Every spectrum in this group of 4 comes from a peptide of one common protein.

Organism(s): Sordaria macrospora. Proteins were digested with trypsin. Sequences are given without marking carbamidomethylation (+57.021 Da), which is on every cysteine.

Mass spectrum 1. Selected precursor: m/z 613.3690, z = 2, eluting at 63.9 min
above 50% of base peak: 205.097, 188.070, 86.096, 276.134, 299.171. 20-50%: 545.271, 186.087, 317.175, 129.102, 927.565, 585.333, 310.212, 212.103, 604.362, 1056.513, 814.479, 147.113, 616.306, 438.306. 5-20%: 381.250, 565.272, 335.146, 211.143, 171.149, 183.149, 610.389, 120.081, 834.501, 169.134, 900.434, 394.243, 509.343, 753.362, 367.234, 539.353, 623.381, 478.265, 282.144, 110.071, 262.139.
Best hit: QGIITKPIVAW
Estimated confidence: 99%
Assigned peaks: 205.097 = y1; 276.134 = y2; 585.333 = y5; 814.479 = y7; 927.565 = y8; 186.087 = b2; 299.171 = b3; 282.144 = b3-NH3; 394.243 = b4-H2O; 623.381 = b6-H2O; 834.501 = b8-NH3; 604.362 = precursor-H2O++; 183.149 = internal-PI-CO; 211.143 = internal-PI; 310.212 = internal-PIV; 381.250 = internal-PIVA; 438.306 = internal-KPIV; 86.096 = immonium L/I

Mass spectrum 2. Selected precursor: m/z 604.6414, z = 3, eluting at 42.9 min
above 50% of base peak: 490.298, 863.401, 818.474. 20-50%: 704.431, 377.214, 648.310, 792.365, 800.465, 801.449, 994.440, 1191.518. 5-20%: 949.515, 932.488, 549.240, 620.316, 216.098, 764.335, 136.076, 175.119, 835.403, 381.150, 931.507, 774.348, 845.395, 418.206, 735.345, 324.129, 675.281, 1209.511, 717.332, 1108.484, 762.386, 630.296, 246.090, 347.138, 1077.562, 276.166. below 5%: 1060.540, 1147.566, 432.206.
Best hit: ADHGPAVSGAMNTIITTR
Estimated confidence: 99%
Assigned peaks: 175.119 = y1; 276.166 = y2; 377.214 = y3; 490.298 = y4; 704.431 = y6; 818.474 = y7; 949.515 = y8; 1077.562 = y10; 324.129 = b3; 381.150 = b4; 549.240 = b6; 648.310 = b7; 735.345 = b8; 792.365 = b9; 863.401 = b10; 432.206 = b10++; 994.440 = b11; 1108.484 = b12; 800.465 = y7-H2O; 801.449 = y7-NH3; 931.507 = y8-H2O; 932.488 = y8-NH3; 1060.540 = y10-NH3; 630.296 = b7-H2O; 717.332 = b8-H2O; 774.348 = b9-H2O; 845.395 = b10-H2O; 1191.518 = b13-H2O; 620.316 = a7; 835.403 = a10; 216.098 = internal-NT; 246.090 = internal-MN; 347.138 = internal-MNT

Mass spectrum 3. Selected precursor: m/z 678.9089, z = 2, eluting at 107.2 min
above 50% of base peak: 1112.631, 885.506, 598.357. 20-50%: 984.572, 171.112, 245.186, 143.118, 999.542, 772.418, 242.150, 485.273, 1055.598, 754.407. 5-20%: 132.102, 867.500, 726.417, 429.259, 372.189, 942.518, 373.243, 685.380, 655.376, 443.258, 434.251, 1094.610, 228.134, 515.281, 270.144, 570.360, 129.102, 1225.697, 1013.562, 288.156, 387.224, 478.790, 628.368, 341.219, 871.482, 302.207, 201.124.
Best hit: AGKDLISSLVAGLL
Estimated confidence: 99%
Assigned peaks: 132.102 = y1; 245.186 = y2; 302.207 = y3; 373.243 = y4; 372.189 = b4; 485.273 = b5; 598.357 = b6; 685.380 = b7; 772.418 = b8; 885.506 = b9; 443.258 = b9++; 984.572 = b10; 1055.598 = b11; 1112.631 = b12; 1225.697 = b13; 754.407 = b8-H2O; 867.500 = b9-H2O; 434.251 = b9-H2O++; 1094.610 = b12-H2O; 570.360 = a6; 143.118 = internal-VA-CO; 171.112 = internal-VA; 201.124 = internal-IS; 228.134 = internal-VAG; 242.150 = internal-AGL; 270.144 = internal-ISS-H2O; 288.156 = internal-ISS; 341.219 = internal-LVAG; 387.224 = internal-SSLV

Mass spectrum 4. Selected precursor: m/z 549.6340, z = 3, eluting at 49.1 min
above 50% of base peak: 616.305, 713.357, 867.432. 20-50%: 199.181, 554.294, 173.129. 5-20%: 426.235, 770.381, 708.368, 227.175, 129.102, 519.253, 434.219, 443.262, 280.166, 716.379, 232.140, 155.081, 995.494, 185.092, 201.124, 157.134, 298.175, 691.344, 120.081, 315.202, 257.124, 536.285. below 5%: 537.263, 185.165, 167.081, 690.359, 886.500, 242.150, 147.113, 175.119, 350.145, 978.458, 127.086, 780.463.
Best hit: LLPSLQQPGPPGTEGR
Estimated confidence: 99%
Assigned peaks: 175.119 = y1; 232.140 = y2; 519.253 = y5; 616.305 = y6; 713.357 = y7; 770.381 = y8; 867.432 = y9; 434.219 = y9++; 995.494 = y10; 227.175 = b2; 780.463 = b7; 978.458 = y10-NH3; 199.181 = a2; 127.086 = internal-PG-CO; 155.081 = internal-PG; 167.081 = internal-PS-H2O; 173.129 = internal-SL-CO; 185.092 = internal-PS; 201.124 = internal-SL; 242.150 = internal-LQ; 257.124 = internal-QQ; 280.166 = internal-LPS-H2O; 298.175 = internal-LPS; 426.235 = internal-PSLQ; 554.294 = internal-PSLQQ

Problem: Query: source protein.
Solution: ATP citrate synthase (acl1, A0A8S8ZNB4).

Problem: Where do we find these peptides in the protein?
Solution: QGIITKPIVAW (293-303), ADHGPAVSGAMNTIITTR (458-475), AGKDLISSLVAGLL (476-489), LLPSLQQPGPPGTEGR (654-669).

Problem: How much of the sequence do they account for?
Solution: Sequence coverage: 59/674 residues, 9%.